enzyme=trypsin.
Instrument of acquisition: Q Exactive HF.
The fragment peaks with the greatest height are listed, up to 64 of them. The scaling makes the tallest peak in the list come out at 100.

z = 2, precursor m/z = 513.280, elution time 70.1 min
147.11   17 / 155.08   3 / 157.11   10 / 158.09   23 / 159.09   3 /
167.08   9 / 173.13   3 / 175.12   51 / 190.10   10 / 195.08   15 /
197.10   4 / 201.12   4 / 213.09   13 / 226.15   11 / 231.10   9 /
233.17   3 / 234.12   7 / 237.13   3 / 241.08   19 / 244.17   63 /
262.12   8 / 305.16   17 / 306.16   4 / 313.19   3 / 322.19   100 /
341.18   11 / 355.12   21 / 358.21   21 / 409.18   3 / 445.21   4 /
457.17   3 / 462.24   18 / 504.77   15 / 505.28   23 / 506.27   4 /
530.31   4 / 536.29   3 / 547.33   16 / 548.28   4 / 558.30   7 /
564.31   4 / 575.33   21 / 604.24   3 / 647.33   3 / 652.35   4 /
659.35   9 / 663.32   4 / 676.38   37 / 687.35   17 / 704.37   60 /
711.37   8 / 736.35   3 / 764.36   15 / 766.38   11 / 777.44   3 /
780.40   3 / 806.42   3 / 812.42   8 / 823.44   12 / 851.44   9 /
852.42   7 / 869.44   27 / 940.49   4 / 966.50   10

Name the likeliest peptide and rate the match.
RGTFIEFR [firm]

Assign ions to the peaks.
y2	322.19
b6	704.37
y1	175.12
a6	676.38
y7	869.44
y1-NH3	158.09
b5	575.33
b4	462.24
b6-NH3	687.35
y2-NH3	305.16
a5	547.33
precursor-NH3++	504.77
y1-H2O	157.11
b7	851.44
y6	812.42
y5	711.37
y7-NH3	852.42
b5-NH3	558.30
b2-NH3	197.10
y4	564.31
b4-NH3	445.21